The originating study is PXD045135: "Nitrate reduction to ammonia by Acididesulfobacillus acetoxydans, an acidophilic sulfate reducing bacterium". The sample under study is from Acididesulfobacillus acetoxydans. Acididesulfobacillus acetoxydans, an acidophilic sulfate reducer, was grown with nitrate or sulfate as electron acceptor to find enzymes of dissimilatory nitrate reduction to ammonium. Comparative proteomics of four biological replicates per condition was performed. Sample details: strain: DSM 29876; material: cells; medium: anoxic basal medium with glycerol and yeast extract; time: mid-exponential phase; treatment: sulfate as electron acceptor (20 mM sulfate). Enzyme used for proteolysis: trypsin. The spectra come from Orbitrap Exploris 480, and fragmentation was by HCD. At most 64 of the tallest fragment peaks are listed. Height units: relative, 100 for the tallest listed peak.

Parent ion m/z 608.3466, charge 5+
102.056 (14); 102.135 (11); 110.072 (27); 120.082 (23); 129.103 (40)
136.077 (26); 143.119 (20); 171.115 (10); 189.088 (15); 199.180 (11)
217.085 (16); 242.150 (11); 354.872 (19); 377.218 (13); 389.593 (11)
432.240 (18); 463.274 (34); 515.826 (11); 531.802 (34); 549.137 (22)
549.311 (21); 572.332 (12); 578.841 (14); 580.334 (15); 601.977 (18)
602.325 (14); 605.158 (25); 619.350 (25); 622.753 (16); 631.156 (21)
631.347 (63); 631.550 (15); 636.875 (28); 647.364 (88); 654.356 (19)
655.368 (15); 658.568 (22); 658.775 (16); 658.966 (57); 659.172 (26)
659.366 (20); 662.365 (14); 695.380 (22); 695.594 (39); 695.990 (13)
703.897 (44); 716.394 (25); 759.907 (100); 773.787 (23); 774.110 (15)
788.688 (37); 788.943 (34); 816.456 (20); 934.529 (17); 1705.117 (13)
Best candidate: LLRERYPEVHIISGLSNVSFGLPERR 60%
Fragment matches:
imm E 102.06
imm H 110.07
imm F 120.08
imm Y 136.08
a2 199.18
b9²⁺ 578.84
y11²⁺ 631.35
b10²⁺ 647.36
b11-NH3²⁺ 695.38
b11²⁺ 703.90
y13²⁺ 716.39
y14²⁺ 759.91
y15²⁺ 816.46